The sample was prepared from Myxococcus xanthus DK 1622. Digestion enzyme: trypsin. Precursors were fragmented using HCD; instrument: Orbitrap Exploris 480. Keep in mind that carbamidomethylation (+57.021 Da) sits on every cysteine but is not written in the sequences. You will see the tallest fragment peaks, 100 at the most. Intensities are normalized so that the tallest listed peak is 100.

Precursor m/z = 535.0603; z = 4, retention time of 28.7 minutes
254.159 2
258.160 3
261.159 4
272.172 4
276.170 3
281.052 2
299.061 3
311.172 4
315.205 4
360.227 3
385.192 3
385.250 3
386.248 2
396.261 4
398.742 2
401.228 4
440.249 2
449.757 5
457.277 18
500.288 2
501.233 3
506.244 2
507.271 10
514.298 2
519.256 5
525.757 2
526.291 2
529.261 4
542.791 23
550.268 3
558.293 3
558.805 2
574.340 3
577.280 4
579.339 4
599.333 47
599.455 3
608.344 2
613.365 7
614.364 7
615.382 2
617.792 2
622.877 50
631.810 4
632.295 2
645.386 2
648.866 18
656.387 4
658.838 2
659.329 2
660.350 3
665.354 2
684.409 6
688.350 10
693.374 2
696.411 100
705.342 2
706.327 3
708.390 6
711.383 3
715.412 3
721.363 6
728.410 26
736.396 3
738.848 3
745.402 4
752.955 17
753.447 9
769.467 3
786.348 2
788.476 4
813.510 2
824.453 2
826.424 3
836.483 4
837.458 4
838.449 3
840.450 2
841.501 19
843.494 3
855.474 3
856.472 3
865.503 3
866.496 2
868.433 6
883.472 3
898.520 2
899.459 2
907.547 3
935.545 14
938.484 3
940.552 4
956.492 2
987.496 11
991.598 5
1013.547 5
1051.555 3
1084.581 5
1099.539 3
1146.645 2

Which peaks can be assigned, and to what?
261.16: int IF
272.17: b5++
315.21: y3
396.26: b4
449.76: y8++
507.27: y9++
542.79: y10++
599.33: y11++
608.34: b17+++
614.36: b6
648.87: y12++
656.39: y6
696.41: y13-H2O++
711.38: b7-NH3
728.41: b7
769.47: y7
824.45: b8-NH3
841.50: b8
898.52: y8
940.55: b9
1013.55: y9
1084.58: y10

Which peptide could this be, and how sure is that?
KGPIFANIVLADEINRAPAK, probability 99%
Likely also present: VIFPRPPLAGVPNVK [z=3] - b3 360.23, y4 457.28, y6 613.37, y7 684.41, y10 991.60